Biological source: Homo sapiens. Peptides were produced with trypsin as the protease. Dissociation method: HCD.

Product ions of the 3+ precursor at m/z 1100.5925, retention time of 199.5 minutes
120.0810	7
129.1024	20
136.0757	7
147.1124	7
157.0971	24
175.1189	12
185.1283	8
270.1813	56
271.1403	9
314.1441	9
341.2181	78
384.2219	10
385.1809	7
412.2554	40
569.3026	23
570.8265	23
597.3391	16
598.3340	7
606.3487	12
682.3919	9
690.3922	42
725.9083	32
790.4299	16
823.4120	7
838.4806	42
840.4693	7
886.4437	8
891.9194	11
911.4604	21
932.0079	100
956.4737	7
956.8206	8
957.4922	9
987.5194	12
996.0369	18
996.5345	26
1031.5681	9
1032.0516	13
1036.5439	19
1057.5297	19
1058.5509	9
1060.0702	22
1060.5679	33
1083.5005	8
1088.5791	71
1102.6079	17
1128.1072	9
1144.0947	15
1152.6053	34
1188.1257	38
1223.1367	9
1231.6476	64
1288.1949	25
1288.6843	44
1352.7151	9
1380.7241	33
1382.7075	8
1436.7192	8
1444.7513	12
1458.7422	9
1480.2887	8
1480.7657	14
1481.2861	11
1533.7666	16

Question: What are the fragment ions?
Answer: 129.10 (a1+) | 157.10 (b1+) | 175.12 (y1+) | 185.13 (int. LA) | 270.18 (b2+) | 271.14 (int. AAQ) | 314.14 (int. QGQ) | 341.22 (b3+) | 384.22 (int. LAAQ) | 385.18 (int. AQGQ) | 412.26 (b4+) | 570.83 (y10++) | 597.34 (b6+) | 606.35 (y11++) | 690.39 (y13++) | 725.91 (y14++) | 838.48 (b8+) | 932.01 (y18++) | 987.52 (y19-NH3++) | 996.04 (y19++) | 996.53 (y19++ isotope) | 1060.07 (y21++) | 1060.57 (y21++ isotope) | 1088.58 (y22++) | 1144.09 (y23-NH3++) | 1152.61 (y23++) | 1188.13 (y24++) | 1223.14 (y25-NH3++) | 1231.65 (y25++) | 1288.19 (y26++) | 1380.72 (y28++) | 1444.75 (y29++)

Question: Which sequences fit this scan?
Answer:
1) (carb)-ILAAQGQLSAQGGAQPSVEAPAAPRPTATQLTR [0.99]

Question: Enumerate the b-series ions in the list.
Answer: b1, b2, b3, b4, b6 and b8.

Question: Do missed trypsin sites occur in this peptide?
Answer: None present.

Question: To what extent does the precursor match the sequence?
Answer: theoretical_mz=1100.5867; error=+5.3 ppm.

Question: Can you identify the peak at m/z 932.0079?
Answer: Identity of m/z 932.0079: y18++ - the last 18 residues (PSVEAPAAPRPTATQLTR), charge 2+.